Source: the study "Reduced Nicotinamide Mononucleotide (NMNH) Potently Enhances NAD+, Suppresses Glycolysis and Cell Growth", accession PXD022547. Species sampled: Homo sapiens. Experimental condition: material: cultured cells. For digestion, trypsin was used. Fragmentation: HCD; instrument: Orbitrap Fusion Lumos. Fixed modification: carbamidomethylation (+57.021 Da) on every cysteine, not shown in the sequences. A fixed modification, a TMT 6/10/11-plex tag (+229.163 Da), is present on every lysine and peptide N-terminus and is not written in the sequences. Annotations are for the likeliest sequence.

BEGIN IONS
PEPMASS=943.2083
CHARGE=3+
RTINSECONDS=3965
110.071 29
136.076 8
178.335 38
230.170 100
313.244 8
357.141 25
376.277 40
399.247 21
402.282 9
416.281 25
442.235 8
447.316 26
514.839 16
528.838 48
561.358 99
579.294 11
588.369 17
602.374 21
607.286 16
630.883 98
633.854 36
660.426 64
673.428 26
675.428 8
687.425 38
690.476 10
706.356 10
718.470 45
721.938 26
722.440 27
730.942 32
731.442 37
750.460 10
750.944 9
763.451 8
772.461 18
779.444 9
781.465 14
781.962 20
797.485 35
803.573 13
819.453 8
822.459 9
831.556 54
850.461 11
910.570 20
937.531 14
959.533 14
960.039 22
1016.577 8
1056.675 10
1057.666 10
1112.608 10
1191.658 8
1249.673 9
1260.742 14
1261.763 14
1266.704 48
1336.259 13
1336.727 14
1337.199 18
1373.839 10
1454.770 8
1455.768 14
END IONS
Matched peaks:
- 230.170: intact tag
- 561.358: y3
- 630.883: b7++
- 660.426: y4
- 831.556: b3
- 528.838: b5++
- 1266.704: y10
- 718.470: b2
- 376.277: y1
- 687.425: b8++
- 731.442: b9++ 13C
- 633.854: y10++
- 797.485: y5
- 730.942: b9++
- 110.071: immonium H
- 722.440: b9-H2O++ 13C
- 721.938: b9-H2O++
- 447.316: y2
- 357.141: internal-PGSD
- 416.281: b3++
- 960.039: b14++ 13C
- 399.247: y5++
- 602.374: b6++
- 910.570: y6
- 781.962: b10++ 13C
- 772.461: b10-H2O++
- 607.286: internal-PGSDLH
- 781.465: b10++
- 937.531: prec-NH3+++
- 959.533: b14++
- 690.476: a2
- 1056.675: b5
- 1373.839: b8
- 1249.673: y10-NH3
Candidate sequences:
1. MKLPQFGISTPGSDLHVNAK (confident, 99%)
Calculated monoisotopic mass: 2826.6035 Da; Error: -0.1 ppm; Bonds covered: 14 of 19; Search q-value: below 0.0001; Source protein: Neuroblast differentiation-associated protein AHNAK (AHNAK, Q09666); Residues the ladder does not order: M1-K2, P4-Q5, P11-D14